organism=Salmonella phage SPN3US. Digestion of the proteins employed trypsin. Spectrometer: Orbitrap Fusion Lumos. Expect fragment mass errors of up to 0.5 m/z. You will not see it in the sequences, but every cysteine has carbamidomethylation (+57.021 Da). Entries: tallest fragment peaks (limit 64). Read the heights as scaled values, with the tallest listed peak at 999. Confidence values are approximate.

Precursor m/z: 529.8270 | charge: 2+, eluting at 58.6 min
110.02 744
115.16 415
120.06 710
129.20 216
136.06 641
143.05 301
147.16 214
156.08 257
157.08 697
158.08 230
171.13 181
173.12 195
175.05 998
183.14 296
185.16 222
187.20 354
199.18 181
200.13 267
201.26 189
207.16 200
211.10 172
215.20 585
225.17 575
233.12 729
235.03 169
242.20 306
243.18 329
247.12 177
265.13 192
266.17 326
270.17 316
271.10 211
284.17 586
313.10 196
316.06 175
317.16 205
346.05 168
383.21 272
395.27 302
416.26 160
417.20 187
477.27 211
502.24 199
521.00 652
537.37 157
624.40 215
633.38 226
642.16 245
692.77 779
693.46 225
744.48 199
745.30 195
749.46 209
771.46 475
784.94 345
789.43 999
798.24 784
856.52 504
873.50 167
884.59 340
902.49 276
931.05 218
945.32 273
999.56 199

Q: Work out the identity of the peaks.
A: {"F immonium": 120.06, "a1": 129.20, "y1-H2O": 157.08, "y1": 175.05, "a2": 242.20, "b2": 270.17, "y7 2+": 395.27, "y3-H2O": 417.20, "precursor-H2O 2+": 521.00, "b5": 537.37, "b6": 624.40, "b7": 771.46, "y7": 789.43, "b8": 884.59, "y8": 902.49}

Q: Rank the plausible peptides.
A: RIPGISFIR (prob. 0.99)

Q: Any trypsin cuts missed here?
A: The enzyme failed to cut after R1, giving a count of 1.

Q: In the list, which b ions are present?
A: b2, b5, b6, b7 and b8.